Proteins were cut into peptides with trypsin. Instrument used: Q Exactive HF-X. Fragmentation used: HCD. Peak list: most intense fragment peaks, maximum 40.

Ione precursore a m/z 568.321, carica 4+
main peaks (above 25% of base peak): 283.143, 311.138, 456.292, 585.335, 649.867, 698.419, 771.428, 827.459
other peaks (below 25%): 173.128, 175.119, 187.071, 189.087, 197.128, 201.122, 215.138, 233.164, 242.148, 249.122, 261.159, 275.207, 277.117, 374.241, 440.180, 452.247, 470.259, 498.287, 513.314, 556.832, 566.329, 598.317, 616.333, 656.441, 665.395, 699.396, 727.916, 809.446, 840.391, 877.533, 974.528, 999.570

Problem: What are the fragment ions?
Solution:
y2	275.207
y6	656.441
y9	999.570
y10^2	556.832
y12^2	649.867
y13^2	699.396
y14^2	727.916
y15^2	771.428
y17^3	585.335
b2	189.087
b6	616.333
b6-18	598.317

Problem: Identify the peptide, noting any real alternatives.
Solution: STLQSVISGVGELDLDKGPVKK
Reliability: confident, 99%

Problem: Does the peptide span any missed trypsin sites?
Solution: Yes, 2: after K17 and K21.

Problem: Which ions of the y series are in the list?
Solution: y2, y6, y9, y10, y12, y13, y14, y15 and y17.

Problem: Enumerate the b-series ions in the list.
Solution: b2 and b6.